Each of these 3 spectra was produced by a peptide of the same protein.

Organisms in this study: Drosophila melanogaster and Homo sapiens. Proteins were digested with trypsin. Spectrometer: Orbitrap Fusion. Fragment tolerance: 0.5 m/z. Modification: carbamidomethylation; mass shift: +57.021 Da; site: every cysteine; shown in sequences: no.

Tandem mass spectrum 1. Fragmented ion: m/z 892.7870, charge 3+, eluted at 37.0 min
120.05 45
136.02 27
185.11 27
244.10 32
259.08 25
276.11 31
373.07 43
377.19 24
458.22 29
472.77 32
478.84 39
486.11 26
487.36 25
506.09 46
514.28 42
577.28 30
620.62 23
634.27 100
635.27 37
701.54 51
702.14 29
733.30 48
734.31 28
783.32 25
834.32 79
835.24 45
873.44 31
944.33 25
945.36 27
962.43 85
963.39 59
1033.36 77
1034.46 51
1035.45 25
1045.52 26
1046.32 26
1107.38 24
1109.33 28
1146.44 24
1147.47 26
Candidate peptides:
  SPSFNLNITALNEELAQTVQETTR 99%
Fragment matches:
y2: 276.11
y3: 377.19
y4: 506.09
y5: 634.27
y6: 733.30
y7: 834.32
y8: 962.43
y9: 1033.36
y10: 1146.44
b2: 185.11
b8: 873.44
b10: 1045.52
b13^2: 701.54
y2-NH3: 259.08
y8-H2O: 944.33
y8-NH3: 945.36
a3: 244.10
imm. F: 120.05
y5 iso1: 635.27
y6 iso1: 734.31
y7 iso1: 835.24
y8 iso1: 963.39
y9 iso1: 1034.46

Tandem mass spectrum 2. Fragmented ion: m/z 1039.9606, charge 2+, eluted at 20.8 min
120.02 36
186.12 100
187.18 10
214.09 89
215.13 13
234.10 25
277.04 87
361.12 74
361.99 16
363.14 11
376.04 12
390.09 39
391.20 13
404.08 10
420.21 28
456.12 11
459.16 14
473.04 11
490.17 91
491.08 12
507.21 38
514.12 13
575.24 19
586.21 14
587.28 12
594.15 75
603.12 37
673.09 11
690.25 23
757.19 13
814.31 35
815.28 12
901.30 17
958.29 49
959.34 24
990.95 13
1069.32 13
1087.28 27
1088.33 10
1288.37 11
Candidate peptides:
  NVFELSTSNEGSGYSSGESK 99%
Fragment matches:
y2: 234.10
y3: 363.14
y4: 420.21
y5: 507.21
y6: 594.15
y7: 757.19
y8: 814.31
y9: 901.30
y10: 958.29
y11: 1087.28
y13: 1288.37
b2: 214.09
b3: 361.12
b4: 490.17
b5: 603.12
b6: 690.25
y11-H2O: 1069.32
b4-NH3: 473.04
b5-NH3: 586.21
a2: 186.12
a5: 575.24
imm. F: 120.02
b3 iso1: 361.99
b4 iso1: 491.08
y8 iso1: 815.28
y10 iso1: 959.34
y11 iso1: 1088.33

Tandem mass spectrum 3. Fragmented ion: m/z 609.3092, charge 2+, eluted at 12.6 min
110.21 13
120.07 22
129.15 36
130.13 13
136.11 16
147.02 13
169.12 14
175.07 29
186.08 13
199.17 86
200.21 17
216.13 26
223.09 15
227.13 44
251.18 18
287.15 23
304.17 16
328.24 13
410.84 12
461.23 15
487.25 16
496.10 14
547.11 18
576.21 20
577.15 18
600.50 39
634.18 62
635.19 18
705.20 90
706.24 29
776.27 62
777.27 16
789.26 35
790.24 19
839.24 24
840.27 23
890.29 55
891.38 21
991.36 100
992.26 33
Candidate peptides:
  LLTNAASNEER 99%
Fragment matches:
y1: 175.07
y2: 304.17
y4: 547.11
y5: 634.18
y6: 705.20
y7: 776.27
y8: 890.29
y9: 991.36
b2: 227.13
b3: 328.24
y9-H2O^2: 487.25
a2: 199.17
y9^2 or b5-NH3: 496.10
p-H2O^2: 600.50
y5 iso1: 635.19
y6 iso1: 706.24
y7 iso1: 777.27
y8 iso1: 891.38
y9 iso1: 992.26

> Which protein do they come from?
Hat-trick, isoform D (htk, Q9VWP5, Drosophila melanogaster).